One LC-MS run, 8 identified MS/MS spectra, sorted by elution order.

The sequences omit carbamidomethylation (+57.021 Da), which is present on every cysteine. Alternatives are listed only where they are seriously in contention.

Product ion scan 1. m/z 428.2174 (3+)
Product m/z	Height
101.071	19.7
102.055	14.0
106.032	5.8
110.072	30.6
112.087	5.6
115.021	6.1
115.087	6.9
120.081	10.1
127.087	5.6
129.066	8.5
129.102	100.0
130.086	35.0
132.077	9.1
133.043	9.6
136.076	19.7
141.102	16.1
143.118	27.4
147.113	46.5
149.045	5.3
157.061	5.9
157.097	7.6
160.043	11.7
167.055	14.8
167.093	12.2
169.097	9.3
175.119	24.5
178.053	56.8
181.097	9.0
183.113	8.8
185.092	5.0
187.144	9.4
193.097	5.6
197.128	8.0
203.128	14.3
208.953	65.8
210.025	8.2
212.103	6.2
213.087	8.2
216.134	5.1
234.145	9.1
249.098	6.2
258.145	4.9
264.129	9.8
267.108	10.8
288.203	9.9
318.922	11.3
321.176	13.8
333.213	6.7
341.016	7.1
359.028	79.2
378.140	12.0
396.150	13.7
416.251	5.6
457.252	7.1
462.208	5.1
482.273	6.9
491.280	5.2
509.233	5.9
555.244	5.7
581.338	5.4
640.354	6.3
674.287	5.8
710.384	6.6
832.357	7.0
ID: EHELANQQSVK 95%
Modifications: none
Explained intensity: 32%
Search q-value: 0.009
Ion assignments: 147.113 = y1 | 333.213 = y3 | 267.108 = b2 | 396.150 = b3 | 509.233 = b4 | 129.102 = y1-H2O | 130.086 = y1-NH3 | 249.098 = b2-H2O | 378.140 = b3-H2O | 102.055 = a1 | 101.071 = Imm-Q | 110.072 = Imm-H

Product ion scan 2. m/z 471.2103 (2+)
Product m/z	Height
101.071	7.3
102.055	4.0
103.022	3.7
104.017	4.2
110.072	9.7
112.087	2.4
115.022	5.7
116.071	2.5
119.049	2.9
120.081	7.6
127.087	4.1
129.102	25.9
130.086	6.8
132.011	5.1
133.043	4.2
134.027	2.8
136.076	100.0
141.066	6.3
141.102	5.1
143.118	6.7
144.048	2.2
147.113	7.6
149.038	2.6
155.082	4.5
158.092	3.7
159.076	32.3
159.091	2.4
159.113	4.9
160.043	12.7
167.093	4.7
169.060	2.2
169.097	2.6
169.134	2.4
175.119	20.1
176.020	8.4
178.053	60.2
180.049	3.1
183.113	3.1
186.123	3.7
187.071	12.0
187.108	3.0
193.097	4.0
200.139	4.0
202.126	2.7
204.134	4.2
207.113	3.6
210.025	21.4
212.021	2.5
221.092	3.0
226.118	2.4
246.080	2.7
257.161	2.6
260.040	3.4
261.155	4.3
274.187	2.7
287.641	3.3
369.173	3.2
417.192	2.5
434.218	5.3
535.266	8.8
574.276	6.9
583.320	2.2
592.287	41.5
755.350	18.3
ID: DAYGTCVR 99%
Modifications: only the fixed ones
Explained intensity: 49%
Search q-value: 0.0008
Ion assignments: 175.119 = y1 | 274.187 = y2 | 434.218 = y3 | 535.266 = y4 | 592.287 = y5 | 755.350 = y6 | 187.071 = b2 | 158.092 = y1-NH3 | 257.161 = y2-NH3 | 417.192 = y3-NH3 | 574.276 = y5-H2O | 287.641 = y5-H2O++ | 369.173 = y6-H2O++ | 169.060 = b2-H2O | 159.076 = a2 | 193.097 = internal YG-CO | 221.092 = internal YG | 112.087 = Imm-R-NH3 | 133.043 = Imm-C(cam) | 136.076 = Imm-Y

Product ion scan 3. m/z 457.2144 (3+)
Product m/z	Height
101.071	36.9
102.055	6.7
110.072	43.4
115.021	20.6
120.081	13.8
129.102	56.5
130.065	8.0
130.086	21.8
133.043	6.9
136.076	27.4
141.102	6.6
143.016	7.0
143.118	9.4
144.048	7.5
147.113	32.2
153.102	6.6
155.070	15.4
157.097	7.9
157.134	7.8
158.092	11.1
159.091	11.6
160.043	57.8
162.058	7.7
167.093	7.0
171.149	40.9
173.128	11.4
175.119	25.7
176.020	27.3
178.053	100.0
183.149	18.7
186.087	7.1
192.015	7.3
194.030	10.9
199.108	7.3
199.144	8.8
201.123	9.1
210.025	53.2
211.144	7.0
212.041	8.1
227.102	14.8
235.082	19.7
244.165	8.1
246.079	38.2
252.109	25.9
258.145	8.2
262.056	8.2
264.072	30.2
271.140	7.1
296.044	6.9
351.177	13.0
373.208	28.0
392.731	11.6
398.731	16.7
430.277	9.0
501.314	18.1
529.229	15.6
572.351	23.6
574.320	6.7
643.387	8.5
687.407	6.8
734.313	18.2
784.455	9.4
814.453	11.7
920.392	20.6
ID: VVNHWSCNPEK 99%
Modifications: only the fixed ones
Explained intensity: 29%
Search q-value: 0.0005
Ion assignments: 147.113 = y1 | 373.208 = y3 | 734.313 = y6 | 920.392 = y7 | 529.229 = y8++ | 199.144 = b2 | 129.102 = y1-H2O | 130.086 = y1-NH3 | 258.145 = y2-H2O | 171.149 = a2 | 351.177 = internal VNH | 102.055 = Imm-E | 110.072 = Imm-H | 133.043 = Imm-C(cam) | 159.091 = Imm-W

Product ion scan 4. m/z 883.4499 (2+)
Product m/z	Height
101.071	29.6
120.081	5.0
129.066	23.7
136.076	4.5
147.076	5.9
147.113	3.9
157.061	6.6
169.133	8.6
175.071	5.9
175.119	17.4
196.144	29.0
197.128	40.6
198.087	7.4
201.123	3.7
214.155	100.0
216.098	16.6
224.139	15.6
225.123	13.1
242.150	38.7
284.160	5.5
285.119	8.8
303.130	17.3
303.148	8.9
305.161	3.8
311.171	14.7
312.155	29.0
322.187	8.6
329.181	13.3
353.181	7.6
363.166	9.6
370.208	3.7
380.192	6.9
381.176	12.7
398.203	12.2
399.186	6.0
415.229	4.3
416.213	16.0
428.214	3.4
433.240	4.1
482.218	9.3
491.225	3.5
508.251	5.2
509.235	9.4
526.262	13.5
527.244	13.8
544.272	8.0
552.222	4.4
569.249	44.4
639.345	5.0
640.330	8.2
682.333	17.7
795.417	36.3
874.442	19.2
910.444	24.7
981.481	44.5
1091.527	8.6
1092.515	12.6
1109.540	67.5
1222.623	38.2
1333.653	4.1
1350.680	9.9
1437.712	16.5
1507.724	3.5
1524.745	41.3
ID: QISSQIQADLISCFR 99%
Modifications: only the fixed ones
Explained intensity: 82%
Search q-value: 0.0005
Ion assignments: 175.119 = y1 | 322.187 = y2 | 482.218 = y3 | 569.249 = y4 | 682.333 = y5 | 795.417 = y6 | 910.444 = y7 | 981.481 = y8 | 1109.540 = y9 | 1222.623 = y10 | 1350.680 = y11 | 1437.712 = y12 | 1524.745 = y13 | 242.150 = b2 | 329.181 = b3 | 416.213 = b4 | 544.272 = b5 | 305.161 = y2-NH3 | 552.222 = y4-NH3 | 1091.527 = y9-H2O | 1092.515 = y9-NH3 | 1333.653 = y11-NH3 | 1507.724 = y13-NH3 | 224.139 = b2-H2O | 225.123 = b2-NH3 | 311.171 = b3-H2O | 312.155 = b3-NH3 | 398.203 = b4-H2O | 399.186 = b4-NH3 | 526.262 = b5-H2O | 527.244 = b5-NH3 | 639.345 = b6-H2O | 640.330 = b6-NH3 | 101.071 = a1 | 214.155 = a2 | 874.442 = precursor-H2O++ | 147.076 = internal SS-CO | 157.061 = internal SS-H2O | 175.071 = internal SS | 198.087 = internal SQ-H2O | 201.123 = internal IS | 216.098 = internal SQ | 285.119 = internal SSQ-H2O | 303.130 = internal SSQ | 370.208 = internal QIQ | 428.214 = internal IQAD | 120.081 = Imm-F

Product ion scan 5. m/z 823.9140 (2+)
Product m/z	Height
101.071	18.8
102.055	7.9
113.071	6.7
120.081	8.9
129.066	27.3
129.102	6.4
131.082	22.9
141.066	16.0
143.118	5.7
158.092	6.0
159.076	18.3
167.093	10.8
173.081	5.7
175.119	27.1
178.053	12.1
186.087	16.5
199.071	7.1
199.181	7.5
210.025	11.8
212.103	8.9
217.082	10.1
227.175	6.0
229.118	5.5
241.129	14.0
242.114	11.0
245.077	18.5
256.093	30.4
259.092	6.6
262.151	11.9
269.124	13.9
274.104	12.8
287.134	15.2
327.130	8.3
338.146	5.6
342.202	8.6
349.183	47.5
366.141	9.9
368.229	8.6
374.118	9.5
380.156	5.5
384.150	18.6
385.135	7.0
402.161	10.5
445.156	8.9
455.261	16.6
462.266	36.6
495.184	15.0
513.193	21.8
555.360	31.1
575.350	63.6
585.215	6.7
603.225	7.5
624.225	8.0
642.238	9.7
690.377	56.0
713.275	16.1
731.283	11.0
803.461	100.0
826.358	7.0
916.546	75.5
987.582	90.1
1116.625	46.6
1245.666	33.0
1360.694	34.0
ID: GAGTDEEAIIDILSSR 99%
Modifications: none
Explained intensity: 81%
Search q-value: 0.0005
Ion assignments: 175.119 = y1 | 262.151 = y2 | 349.183 = y3 | 462.266 = y4 | 575.350 = y5 | 690.377 = y6 | 803.461 = y7 | 916.546 = y8 | 987.582 = y9 | 1116.625 = y10 | 1245.666 = y11 | 1360.694 = y12 | 129.066 = b2 | 186.087 = b3 | 287.134 = b4 | 402.161 = b5 | 731.283 = b8 | 269.124 = b4-H2O | 384.150 = b5-H2O | 513.193 = b6-H2O | 642.238 = b7-H2O | 713.275 = b8-H2O | 826.358 = b9-H2O | 101.071 = a2 | 158.092 = a3 | 131.082 = internal GT-CO | 141.066 = internal GT-H2O | 159.076 = internal GT | 199.071 = internal TD-H2O | 199.181 = internal II-CO | 217.082 = internal TD | 227.175 = internal II | 229.118 = internal ID | 245.077 = internal DE | 256.093 = internal GTD-H2O | 259.092 = internal EE | 274.104 = internal GTD | 342.202 = internal IID | 374.118 = internal DEE | 445.156 = internal DEEA | 102.055 = Imm-E

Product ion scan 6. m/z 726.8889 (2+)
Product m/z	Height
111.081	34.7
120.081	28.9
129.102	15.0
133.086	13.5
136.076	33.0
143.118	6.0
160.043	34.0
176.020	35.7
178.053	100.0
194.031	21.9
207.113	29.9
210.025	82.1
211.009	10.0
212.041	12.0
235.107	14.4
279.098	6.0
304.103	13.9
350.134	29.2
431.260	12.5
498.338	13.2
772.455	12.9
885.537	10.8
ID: AYDAFIEVLGNLK 90%
Modifications: none
Explained intensity: 33%
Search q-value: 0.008
Ion assignments: 431.260 = y4 | 772.455 = y7 | 885.537 = y8 | 235.107 = b2 | 350.134 = b3 | 129.102 = y1-H2O | 207.113 = a2 | 120.081 = Imm-F | 136.076 = Imm-Y

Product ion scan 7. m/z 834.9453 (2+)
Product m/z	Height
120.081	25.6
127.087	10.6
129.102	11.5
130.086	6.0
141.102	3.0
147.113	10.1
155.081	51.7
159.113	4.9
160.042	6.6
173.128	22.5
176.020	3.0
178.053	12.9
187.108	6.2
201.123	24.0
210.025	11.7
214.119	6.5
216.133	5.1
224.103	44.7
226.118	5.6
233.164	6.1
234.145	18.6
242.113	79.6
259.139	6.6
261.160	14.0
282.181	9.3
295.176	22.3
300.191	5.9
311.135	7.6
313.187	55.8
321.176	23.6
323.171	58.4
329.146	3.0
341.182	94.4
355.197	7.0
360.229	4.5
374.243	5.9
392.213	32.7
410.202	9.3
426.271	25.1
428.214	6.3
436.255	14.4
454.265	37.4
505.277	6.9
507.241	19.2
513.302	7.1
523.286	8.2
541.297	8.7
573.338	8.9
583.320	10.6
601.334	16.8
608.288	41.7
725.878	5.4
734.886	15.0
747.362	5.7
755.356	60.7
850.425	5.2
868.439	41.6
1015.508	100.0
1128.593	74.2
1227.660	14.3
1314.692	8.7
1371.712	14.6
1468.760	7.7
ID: LSPGSVIFLFTDASSK 99%
Modifications: none
Explained intensity: 78%
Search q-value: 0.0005
Ion assignments: 147.113 = y1 | 234.145 = y2 | 321.176 = y3 | 392.213 = y4 | 507.241 = y5 | 608.288 = y6 | 755.356 = y7 | 868.439 = y8 | 1015.508 = y9 | 1128.593 = y10 | 1227.660 = y11 | 1314.692 = y12 | 1371.712 = y13 | 1468.760 = y14 | 734.886 = y14++ | 201.123 = b2 | 355.197 = b4 | 541.297 = b6 | 129.102 = y1-H2O | 130.086 = y1-NH3 | 216.133 = y2-H2O | 850.425 = y8-H2O | 725.878 = y14-H2O++ | 523.286 = b6-H2O | 173.128 = a2 | 513.302 = a6 | 127.087 = internal PG-CO | 155.081 = internal PG | 159.113 = internal SV-CO | 187.108 = internal SV | 224.103 = internal SPG-H2O | 233.164 = internal IF-CO | 242.113 = internal SPG | 261.160 = internal IF | 282.181 = internal SVI-H2O | 300.191 = internal SVI | 329.146 = internal SPGS | 341.182 = internal PGSV | 360.229 = internal VIF | 374.243 = internal IFL | 454.265 = internal PGSVI | 601.334 = internal PGSVIF | 120.081 = Imm-F

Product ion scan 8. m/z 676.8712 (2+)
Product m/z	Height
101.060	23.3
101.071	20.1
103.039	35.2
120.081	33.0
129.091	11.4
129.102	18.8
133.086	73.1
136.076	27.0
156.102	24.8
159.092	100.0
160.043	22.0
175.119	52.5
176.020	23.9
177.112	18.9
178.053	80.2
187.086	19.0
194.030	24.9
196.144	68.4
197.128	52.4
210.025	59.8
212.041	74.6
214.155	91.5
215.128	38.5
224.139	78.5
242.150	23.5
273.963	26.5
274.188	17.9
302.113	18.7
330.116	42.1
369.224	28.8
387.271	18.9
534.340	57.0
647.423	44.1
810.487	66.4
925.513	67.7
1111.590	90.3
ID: QLWDYIFLVR 99%
Modifications: none
Explained intensity: 51%
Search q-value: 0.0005
Ion assignments: 175.119 = y1 | 274.188 = y2 | 387.271 = y3 | 534.340 = y4 | 647.423 = y5 | 810.487 = y6 | 925.513 = y7 | 1111.590 = y8 | 242.150 = b2 | 224.139 = b2-H2O | 101.071 = a1 | 214.155 = a2 | 302.113 = internal WD | 120.081 = Imm-F | 136.076 = Imm-Y | 159.092 = Imm-W

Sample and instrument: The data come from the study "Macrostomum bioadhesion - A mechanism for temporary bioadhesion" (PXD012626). Species: Macrostomum lignano. Conditions of this sample: strain: DV1; material: adhesive footprints. Protein cleavage by trypsin. The instrument in this experiment was Q Exactive; ions were fragmented by HCD.